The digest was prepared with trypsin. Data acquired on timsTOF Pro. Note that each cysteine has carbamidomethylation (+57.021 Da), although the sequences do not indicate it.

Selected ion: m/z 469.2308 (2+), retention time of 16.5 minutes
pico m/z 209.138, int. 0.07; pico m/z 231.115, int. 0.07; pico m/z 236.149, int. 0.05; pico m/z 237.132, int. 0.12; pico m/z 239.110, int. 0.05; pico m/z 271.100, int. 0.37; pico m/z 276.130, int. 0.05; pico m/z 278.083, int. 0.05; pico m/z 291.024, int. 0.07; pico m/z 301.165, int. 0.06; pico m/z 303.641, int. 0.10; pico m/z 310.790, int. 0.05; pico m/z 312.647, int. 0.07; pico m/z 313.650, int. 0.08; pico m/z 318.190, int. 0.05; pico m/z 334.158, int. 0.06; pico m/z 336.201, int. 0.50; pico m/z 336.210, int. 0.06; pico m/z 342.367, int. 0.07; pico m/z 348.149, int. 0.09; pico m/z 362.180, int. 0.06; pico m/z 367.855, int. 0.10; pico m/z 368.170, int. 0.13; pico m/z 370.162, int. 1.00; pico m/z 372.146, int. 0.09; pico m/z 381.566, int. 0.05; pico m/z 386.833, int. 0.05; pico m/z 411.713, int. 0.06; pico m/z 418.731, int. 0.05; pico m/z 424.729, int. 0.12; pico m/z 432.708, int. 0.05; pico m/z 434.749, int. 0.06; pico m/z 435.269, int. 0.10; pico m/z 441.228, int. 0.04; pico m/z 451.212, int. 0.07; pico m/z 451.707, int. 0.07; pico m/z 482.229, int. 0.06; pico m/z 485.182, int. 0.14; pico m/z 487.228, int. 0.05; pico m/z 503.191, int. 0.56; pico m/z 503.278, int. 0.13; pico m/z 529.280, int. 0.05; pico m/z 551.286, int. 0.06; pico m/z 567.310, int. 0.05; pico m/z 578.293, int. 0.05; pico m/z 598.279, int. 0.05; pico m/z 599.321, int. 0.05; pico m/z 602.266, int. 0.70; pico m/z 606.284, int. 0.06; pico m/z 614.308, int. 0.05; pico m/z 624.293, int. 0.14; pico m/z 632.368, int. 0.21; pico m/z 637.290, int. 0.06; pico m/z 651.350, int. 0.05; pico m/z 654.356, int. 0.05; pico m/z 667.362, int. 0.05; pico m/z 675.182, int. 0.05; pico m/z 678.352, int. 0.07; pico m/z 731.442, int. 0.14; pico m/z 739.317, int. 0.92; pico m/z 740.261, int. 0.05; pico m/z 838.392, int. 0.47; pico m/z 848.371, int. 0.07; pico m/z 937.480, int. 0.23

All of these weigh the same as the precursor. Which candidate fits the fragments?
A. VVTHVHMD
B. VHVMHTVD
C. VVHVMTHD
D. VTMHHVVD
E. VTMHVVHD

(C)
The b and y ion matches total 3 for A, 5 for B, 10 for C, 3 for D and 3 for E.

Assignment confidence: confident, 99%
Identified fragments: 209.14 [b4-H2O²⁺], 231.12 [int(VM)], 237.13 [int(VH)], 271.10 [y2], 318.19 [b3-H2O], 336.20 [b3], 370.16 [y6²⁺], 372.15 [y3], 435.27 [b4], 485.18 [y4-H2O], 503.19 [y4], 602.27 [y5], 667.36 [b6], 739.32 [y6], 838.39 [y7]